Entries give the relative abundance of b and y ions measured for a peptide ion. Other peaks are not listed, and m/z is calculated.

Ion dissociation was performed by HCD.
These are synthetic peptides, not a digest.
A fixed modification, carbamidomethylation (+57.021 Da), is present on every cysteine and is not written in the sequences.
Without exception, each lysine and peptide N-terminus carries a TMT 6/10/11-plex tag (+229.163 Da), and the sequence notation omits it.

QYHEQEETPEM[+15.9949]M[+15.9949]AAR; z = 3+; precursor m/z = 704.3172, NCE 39
175.119[330][y1] 246.156[60][y2] 317.193[120][y3] 329.679[519][b3++] 358.229[769][b1]
394.200[500][b4++] 419.183[30][y7++] 458.230[340][b5++] 464.229[30][y4] 521.292[999][b2]
522.751[170][b6++] 587.272[80][b7++] 611.264[20][y5] 637.796[20][b8++] 658.351[440][b3]
740.307[10][y6] 787.394[290][b4] 837.359[30][y7] 915.452[60][b5] 938.407[10][y8]
1044.495[50][b6] 1173.537[30][b7]

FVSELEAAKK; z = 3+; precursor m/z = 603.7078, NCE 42
367.270[60][y2++] 376.276[629][y1] 377.239[999][b1] 402.789[100][y3++] 438.308[330][y4++]
476.307[420][b2] 502.829[100][y5++] 559.371[210][y6++] 563.339[210][b3] 623.892[80][y7++]
667.408[340][y8++] 692.382[509][b4] 716.942[240][y9++] 733.534[120][y2] 804.571[130][y3]
805.466[200][b5] 875.608[160][y4] 934.508[240][b6] 1004.650[100][y5] 1005.545[120][b7]
1076.583[100][b8] 1117.734[60][y6] 1246.777[30][y7] 1333.809[60][y8]

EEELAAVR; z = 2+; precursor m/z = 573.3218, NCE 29
175.119[999][y1] 274.187[30][y2] 359.213[200][b1] 416.262[60][y4] 488.255[200][b2]
529.346[370][y5] 617.298[470][b3] 658.388[260][y6] 730.382[290][b4] 787.431[270][y7]
801.419[470][b5] 872.456[979][b6] 971.525[679][b7]

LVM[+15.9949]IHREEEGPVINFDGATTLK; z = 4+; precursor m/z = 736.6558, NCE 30
343.254[32][b1] 346.231[16][y4++] 376.276[571][y1] 442.323[16][b2] 480.589[48][b10+++]
489.360[491][y2] 512.940[174][b11+++] 545.962[159][b12+++] 562.826[16][b7++] 583.657[79][b13+++]
590.407[460][y3] 621.671[238][b14+++] 627.347[32][b8++] 670.694[127][b15+++] 691.455[523][y4]
691.869[79][b9++] 709.036[127][b16+++] 720.379[317][b10++] 728.044[190][b17+++] 751.723[63][b18+++]
762.492[63][y5] 768.906[48][b11++] 785.405[32][b19+++] 785.755[32][y19+++] 818.440[999][b12++]
874.982[571][b13++] 932.003[507][b14++] 934.541[190][y7] 1005.538[79][b15++] 1063.051[127][b16++]
1081.609[48][y8] 1091.562[111][b17++] 1127.080[127][b18++] 1177.604[16][b19++] 1195.652[32][y9]

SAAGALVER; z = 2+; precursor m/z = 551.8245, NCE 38
175.119[999][y1] 304.162[50][y2] 317.202[190][b1] 388.239[110][b2] 403.230[30][y3]
459.276[90][b3] 516.298[130][b4] 587.335[460][b5] 644.373[60][y6] 700.419[380][b6]
715.410[60][y7] 786.447[80][y8] 799.488[120][b7] 928.530[100][b8]

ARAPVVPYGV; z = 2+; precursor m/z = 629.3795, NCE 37
118.086[60][y1] 175.108[160][y2] 301.207[30][b1] 338.171[340][y3] 362.737[420][b5++]
412.271[859][b6++] 435.224[759][y4] 457.308[120][b2] 460.798[999][b7++] 534.292[50][y5]
542.329[350][b8++] 570.840[240][b9++] 625.398[30][b4] 724.467[410][b5] 823.535[939][b6]
957.552[10][y9] 1083.651[40][b8] 1140.673[30][b9]